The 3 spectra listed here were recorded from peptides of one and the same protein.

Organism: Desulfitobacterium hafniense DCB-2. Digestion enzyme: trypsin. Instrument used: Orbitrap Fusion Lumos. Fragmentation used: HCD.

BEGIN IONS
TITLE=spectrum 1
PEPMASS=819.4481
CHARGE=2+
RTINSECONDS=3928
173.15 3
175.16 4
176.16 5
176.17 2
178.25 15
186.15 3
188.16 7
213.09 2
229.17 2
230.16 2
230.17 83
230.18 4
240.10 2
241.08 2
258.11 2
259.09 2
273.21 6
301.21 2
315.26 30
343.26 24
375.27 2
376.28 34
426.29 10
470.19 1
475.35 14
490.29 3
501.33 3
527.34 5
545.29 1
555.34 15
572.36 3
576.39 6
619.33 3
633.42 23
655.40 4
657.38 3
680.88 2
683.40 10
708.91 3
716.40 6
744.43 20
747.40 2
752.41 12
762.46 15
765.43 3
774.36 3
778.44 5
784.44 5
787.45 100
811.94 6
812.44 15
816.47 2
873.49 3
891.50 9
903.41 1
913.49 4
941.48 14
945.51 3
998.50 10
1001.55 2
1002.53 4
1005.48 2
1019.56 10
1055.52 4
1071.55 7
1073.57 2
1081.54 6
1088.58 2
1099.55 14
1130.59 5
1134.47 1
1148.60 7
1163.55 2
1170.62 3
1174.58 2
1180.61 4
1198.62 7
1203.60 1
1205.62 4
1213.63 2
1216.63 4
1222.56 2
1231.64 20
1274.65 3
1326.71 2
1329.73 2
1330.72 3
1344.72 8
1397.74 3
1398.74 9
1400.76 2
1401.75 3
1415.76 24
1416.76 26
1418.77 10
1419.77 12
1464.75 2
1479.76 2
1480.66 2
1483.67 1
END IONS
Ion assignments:
mz,ion
230.17,tag ion
315.26,a1
343.26,b1
376.28,y1
426.29,b2-64
475.35,y2
490.29,b2
555.34,b3-64
576.39,y3
619.33,b3
633.42,y4
683.40,b4-64
747.40,b4
762.46,y5
787.45,p-64(2+)
812.44,b5-64
873.49,y6-18
891.50,y6
941.48,b6-64
998.50,b7-64
1001.55,y7-18
1002.53,y7-17
1005.48,b6
1019.56,y7
1099.55,b8-64
1130.59,y8-18
1148.60,y8
1163.55,b8
1198.62,b9-64
1231.64,y9-64
Candidates, best first: {"[+229.1629]-LM[+15.9949]EQEEGTVK[+229.1629]": "99%"}

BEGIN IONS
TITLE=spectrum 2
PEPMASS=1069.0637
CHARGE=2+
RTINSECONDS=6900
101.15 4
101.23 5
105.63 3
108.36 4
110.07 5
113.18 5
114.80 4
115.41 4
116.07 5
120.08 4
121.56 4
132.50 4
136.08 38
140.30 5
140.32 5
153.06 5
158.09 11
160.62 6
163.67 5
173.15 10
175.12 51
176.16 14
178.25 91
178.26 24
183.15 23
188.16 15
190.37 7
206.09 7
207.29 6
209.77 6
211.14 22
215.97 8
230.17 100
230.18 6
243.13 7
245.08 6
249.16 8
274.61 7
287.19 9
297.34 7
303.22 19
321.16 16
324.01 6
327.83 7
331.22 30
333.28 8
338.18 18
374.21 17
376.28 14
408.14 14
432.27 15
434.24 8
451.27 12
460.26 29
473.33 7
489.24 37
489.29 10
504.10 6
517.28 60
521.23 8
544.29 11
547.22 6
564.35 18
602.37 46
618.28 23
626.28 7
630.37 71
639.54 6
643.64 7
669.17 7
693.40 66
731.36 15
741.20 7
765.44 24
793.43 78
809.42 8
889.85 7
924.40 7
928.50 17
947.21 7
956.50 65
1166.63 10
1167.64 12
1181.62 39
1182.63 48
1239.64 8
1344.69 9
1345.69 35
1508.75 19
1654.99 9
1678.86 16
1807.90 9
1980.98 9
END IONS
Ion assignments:
mz,ion
136.08,Y immonium
158.09,y1-17
175.12,y1
183.15,internal-PL-28
211.14,internal-PL
230.17,tag ion
243.13,internal-EI
245.08,internal-DE
303.22,a1
321.16,y2-17
331.22,b1
338.18,y2
374.21,internal-YPL
408.14,internal-YDE
432.27,a2
434.24,y3-17
451.27,y3
460.26,b2
489.24,internal-PLYD
489.29,a3
517.28,b3
521.23,internal-LYDE
564.35,y4
602.37,a4
618.28,internal-PLYDE
630.37,b4
693.40,y5
731.36,internal-PLYDEI
765.44,a5
793.43,b5
928.50,a6
956.50,b6
1166.63,b8
1167.64,b8 13C
1181.62,y9
1182.63,y9 13C
1344.69,y10
Candidates, best first: {"[+229.1629]-TEGLYYPLYDEILYR": "99%"}

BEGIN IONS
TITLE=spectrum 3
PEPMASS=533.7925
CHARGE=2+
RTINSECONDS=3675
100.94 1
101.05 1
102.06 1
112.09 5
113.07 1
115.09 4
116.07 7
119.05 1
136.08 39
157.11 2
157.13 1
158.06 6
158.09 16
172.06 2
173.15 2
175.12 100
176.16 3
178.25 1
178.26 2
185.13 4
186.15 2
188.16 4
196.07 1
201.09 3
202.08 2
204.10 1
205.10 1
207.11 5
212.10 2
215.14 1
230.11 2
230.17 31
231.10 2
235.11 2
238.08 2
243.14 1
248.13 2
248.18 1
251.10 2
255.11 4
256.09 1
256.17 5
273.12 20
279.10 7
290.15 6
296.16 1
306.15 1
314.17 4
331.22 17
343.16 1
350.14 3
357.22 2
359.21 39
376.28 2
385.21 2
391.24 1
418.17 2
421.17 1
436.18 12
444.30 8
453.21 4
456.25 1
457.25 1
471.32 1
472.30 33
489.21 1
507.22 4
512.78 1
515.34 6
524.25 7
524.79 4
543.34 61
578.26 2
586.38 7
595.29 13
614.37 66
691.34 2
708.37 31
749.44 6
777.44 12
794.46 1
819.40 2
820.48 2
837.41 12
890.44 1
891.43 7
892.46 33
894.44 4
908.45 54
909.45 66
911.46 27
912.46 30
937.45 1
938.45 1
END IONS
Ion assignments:
mz,ion
102.06,E immonium
112.09,R-17 immonium
136.08,Y immonium
157.11,y1-18
157.13,internal-LA-28
158.09,y1-17
175.12,y1
185.13,internal-LA
207.11,internal-AY-28
230.17,tag ion
235.11,internal-AY
251.10,internal-YD-28
256.17,internal-LAA
273.12,y2-17
279.10,internal-YD
290.15,y2
306.15,internal-AAY
331.22,a1
350.14,internal-AYD
359.21,b1
421.17,internal-AAYD
436.18,y3-17
444.30,a2
453.21,y3
472.30,b2
507.22,y4-17
515.34,a3
524.25,y4
524.79,p-18(2+)
543.34,b3
578.26,y5-17
586.38,a4
595.29,y5
614.37,b4
691.34,y6-17
708.37,y6
749.44,a5
777.44,b5
892.46,b6
Candidates, best first: {"[+229.1629]-ELAAYDR": "99%"}

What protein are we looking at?
Thiamine diphosphokinase (Dhaf_3841, B8FS69).

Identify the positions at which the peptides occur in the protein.
ELAAYDR (19-25), LMEQEEGTVK (90-99), TEGLYYPLYDEILYR (182-196).

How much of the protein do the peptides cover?
Residues covered: 32; residues in the protein: 231; coverage: 14%.